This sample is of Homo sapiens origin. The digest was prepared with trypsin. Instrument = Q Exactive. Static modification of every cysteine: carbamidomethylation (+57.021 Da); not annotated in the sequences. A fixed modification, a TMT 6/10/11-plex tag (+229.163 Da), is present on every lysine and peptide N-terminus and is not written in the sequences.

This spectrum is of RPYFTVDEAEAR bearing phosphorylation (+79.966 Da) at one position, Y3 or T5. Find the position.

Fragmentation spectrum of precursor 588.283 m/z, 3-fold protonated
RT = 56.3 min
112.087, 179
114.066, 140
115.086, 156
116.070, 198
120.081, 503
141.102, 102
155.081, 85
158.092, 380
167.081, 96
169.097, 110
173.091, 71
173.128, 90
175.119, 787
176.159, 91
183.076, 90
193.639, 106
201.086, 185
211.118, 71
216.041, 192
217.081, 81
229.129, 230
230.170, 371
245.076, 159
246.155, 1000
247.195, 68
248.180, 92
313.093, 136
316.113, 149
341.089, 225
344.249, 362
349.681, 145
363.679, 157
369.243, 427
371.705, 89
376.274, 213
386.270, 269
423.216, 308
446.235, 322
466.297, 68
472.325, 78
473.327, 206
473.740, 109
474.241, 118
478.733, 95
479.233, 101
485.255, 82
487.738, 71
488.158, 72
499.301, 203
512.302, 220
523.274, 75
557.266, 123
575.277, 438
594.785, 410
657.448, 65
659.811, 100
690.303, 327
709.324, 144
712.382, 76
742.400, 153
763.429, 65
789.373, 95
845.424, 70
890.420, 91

With the modification on Y3 there is a fit to b3 2+ at 363.679 and y8 at 890.420; with it on T5 there is not. RPY[Phospho]FTVDEAEAR, with Y3 as the site.

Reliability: secure, 99%
Fragment annotation: 112.087 -> immonium R-NH3, 120.081 -> immonium F, 158.092 -> y1-NH3, 173.091 -> internal EA-CO, 175.119 -> y1, 183.076 -> internal EA-H2O, 193.639 -> b1 2+, 201.086 -> internal EA, 216.041 -> immonium Y(ph), 217.081 -> internal DE-CO, 229.129 -> y2-NH3, 230.170 -> intact tag, 245.076 -> internal DE, 246.155 -> y2, 313.093 -> internal PY[Phospho]-CO, 316.113 -> internal DEA, 341.089 -> internal PY[Phospho], 363.679 -> b3 2+, 386.270 -> b1, 446.235 -> y4, 466.297 -> b2-NH3, 478.733 -> b5-H2O 2+, 479.233 -> b5-H2O 2+ 13C, 487.738 -> b5 2+, 488.158 -> internal PY[Phospho]F, 557.266 -> y5-H2O, 575.277 -> y5, 594.785 -> b7 2+, 690.303 -> y6, 709.324 -> b3-NH3, 789.373 -> y7, 890.420 -> y8